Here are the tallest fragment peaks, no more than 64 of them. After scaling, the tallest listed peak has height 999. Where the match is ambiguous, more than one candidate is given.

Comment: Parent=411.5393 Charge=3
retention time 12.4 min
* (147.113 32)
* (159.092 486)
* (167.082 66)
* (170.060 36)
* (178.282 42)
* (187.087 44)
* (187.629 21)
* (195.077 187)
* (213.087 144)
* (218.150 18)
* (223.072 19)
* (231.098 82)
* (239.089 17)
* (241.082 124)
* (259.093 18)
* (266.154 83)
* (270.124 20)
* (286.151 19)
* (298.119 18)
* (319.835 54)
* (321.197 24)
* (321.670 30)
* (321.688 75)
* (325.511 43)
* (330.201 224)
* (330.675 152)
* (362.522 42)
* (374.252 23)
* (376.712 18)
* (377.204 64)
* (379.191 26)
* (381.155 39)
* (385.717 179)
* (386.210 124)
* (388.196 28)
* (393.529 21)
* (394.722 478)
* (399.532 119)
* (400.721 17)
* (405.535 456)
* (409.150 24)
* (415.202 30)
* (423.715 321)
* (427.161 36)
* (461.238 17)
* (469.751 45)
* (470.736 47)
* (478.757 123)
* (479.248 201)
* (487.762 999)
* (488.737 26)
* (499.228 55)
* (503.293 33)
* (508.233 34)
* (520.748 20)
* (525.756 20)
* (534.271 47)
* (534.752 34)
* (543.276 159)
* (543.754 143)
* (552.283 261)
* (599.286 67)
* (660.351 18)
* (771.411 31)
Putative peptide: EEWERERAK, 0.99
Modified residues: none | Molecular formula: C52H81N17O18 | Theoretical neutral mass: 1231.5945 Da | Precursor error: +1.2 ppm | Intensity explained: 70% | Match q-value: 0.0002 | Order not shown by the fragments: none
Ion assignments: 147.113 = y1+; 159.092 = imm W; 187.629 = y3++; 218.150 = y2+; 231.098 = a2+; 241.082 = b2-H2O+; 259.093 = b2+; 286.151 = int(ER); 321.197 = y5-H2O++; 321.688 = y5-NH3++; 325.511 = y7+++; 330.201 = y5++; 374.252 = y3+; 385.717 = y6-H2O++; 386.210 = y6-NH3++; 394.722 = y6++; 405.535 = parent-H2O+++; 427.161 = b3-H2O+; 478.757 = y7-H2O++; 479.248 = y7-NH3++; 487.762 = y7++; 499.228 = b7-H2O++; 503.293 = y4+; 508.233 = b7++; 534.752 = b8-H2O++; 543.276 = y8-H2O++; 543.754 = b8++; 552.283 = y8++; 771.411 = y6-NH3+

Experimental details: The study covers Homo sapiens and Mus musculus. The sample: genotype: JMJD5 wild type. Peptides were produced with trypsin as the protease. Acquired on Orbitrap Fusion Lumos with HCD.